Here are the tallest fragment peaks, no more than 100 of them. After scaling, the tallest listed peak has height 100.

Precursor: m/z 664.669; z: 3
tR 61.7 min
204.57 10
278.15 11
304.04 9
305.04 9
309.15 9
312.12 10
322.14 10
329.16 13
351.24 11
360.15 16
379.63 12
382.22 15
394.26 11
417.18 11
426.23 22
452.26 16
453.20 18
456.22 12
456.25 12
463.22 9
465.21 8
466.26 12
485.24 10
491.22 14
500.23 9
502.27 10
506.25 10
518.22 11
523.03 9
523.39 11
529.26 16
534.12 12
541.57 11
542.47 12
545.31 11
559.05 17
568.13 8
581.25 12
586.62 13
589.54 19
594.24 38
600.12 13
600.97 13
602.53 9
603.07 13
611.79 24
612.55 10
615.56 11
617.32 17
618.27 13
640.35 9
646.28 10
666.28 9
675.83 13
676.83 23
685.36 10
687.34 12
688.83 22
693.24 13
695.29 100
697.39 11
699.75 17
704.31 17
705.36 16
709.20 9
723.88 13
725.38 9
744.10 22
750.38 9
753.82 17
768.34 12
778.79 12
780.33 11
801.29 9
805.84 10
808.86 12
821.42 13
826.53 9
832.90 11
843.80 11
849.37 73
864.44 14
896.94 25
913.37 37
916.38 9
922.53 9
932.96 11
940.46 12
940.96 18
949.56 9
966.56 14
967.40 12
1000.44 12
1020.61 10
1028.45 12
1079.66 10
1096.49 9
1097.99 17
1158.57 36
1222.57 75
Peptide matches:
- LSDNVLKPVIAM[Oxidation]TMC[Carbamidomethyl]QR | 0.90
Calculated mass: 1991.0002 Da | Share of listed intensity explained: 30% | Precursor neutral mass: 1990.985 Da | Order not shown by the fragments: L1-V5, P8-V9, A11-M12, C15-R17
Marked peaks: y_3 463.22, y_4 594.24, y_5 695.29, y_7 913.37, y_10 1222.57, y_10++ 611.79, y_11++ 675.83, b_5 529.26, b_9 966.56, b_10 1079.66, y_7-CH4SO 849.37, y_10-CH4SO 1158.57, y_12-NH3++ 723.88, b_12-H2O++ 640.35

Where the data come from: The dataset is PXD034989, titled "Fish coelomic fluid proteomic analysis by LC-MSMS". Proteins were digested with trypsin. Instrument for these spectra: timsTOF Pro.